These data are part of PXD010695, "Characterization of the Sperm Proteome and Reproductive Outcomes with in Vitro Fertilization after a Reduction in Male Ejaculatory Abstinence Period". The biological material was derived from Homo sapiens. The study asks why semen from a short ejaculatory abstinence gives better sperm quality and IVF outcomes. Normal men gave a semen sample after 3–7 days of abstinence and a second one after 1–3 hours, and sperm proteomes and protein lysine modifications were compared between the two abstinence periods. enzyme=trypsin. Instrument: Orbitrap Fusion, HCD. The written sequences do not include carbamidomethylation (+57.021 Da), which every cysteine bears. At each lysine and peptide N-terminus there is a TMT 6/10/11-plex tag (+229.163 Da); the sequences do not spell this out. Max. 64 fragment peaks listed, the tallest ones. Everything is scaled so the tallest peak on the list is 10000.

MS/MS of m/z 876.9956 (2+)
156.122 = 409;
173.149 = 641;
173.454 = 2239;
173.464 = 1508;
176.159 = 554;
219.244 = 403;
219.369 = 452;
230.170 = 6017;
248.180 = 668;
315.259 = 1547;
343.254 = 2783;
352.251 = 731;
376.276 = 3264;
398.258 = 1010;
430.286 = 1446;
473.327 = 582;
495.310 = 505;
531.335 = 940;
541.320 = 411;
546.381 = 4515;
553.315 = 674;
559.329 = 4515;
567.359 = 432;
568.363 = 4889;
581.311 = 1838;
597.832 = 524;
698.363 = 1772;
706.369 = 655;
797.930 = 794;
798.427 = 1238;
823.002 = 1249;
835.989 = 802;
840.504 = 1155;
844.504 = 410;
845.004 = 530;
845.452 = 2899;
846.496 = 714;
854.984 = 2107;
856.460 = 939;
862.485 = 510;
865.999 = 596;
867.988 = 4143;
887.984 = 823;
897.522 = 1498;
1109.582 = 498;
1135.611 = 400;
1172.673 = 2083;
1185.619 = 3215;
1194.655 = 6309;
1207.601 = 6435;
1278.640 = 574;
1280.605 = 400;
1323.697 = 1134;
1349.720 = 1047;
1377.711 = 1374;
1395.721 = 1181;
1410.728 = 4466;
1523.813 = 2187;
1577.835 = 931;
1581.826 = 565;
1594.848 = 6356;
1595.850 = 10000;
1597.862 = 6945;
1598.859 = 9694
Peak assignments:
ion	m/z
b9	1207.601
y9	1194.655
intact tag	230.170
y3	546.381
b3	559.329
y11	1410.728
precursor-H2O++	867.988
y1	376.276
b1	343.254
a1	315.259
y6	897.522
b2	430.286
b11	1377.711
y10	1323.697
a11	1349.720
a3	531.335
b6	856.460
b10	1278.640
y9++	597.832
b3-H2O	541.320
Suggested sequence: LSEPAELTDAVK + a sodium ion in place of a proton (+21.982 Da) (site open)
Conf.: good, 90%
Other contenders: n/a
From protein: Prostate-specific antigen (KLK3, P07288) | Location: 126-137 | Protein's organism: Homo sapiens | Observed mass: 1751.977 Da